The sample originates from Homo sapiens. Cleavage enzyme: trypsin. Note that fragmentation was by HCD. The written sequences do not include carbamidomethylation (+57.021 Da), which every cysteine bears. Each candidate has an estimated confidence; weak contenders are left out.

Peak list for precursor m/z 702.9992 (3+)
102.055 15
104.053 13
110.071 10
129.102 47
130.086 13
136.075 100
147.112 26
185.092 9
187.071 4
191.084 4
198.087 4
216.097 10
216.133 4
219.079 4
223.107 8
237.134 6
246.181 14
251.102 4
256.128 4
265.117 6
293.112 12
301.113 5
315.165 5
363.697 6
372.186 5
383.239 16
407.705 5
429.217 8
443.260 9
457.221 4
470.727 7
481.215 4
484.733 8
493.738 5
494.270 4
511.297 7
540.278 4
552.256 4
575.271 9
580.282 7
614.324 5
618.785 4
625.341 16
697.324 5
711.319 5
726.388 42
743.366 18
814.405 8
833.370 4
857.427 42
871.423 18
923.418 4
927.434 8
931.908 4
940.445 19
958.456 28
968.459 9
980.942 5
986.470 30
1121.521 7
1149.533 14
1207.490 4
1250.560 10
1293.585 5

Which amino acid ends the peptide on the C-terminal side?
K = lysine.

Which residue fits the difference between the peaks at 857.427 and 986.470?
Gap of 129.043 observed, consistent with residue mass 129.043 for glutamate (E).

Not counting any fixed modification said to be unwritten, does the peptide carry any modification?
No, there is none to report.

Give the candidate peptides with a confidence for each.
KSQVNGEAGSYEMTNQHVK
How sure: near certain

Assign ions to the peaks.
102.06 immonium E, 104.05 immonium M, 110.07 immonium H, 129.10 y1-18, 130.09 y1-17, 136.08 immonium Y, 147.11 y1, 187.07 internal GE, 198.09 internal SQ-18, 216.10 internal SQ, 216.13 b2, 223.11 internal SY-28, 237.13 internal HV, 246.18 y2, 251.10 internal SY, 265.12 internal YE-28, 293.11 internal YE, 301.11 internal NGE, 315.17 internal SQV, 363.70 y6^2, 372.19 b7^2, 383.24 y3, 407.71 b8^2, 429.22 y7^2, 443.26 b4, 470.73 b10-18^2, 481.22 internal TNQH, 484.73 y8-18^2, 493.74 y8^2, 494.27 y4-17, 511.30 y4, 540.28 b5-17, 552.26 b11-18^2, 575.27 y9^2, 614.32 b6, 618.79 y10^2, 625.34 y5, 697.32 parent-17^3, 726.39 y6, 743.37 b7, 814.41 b8, 857.43 y7, 871.42 b9, 940.45 b10-18, 958.46 b10, 968.46 y8-18, 980.94 b18^2, 986.47 y8, 1121.52 b11, 1149.53 y9, 1250.56 b12, 1293.59 y11

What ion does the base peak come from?
You are looking at immonium Y at m/z 136.075, which corresponds to the immonium ion of tyrosine.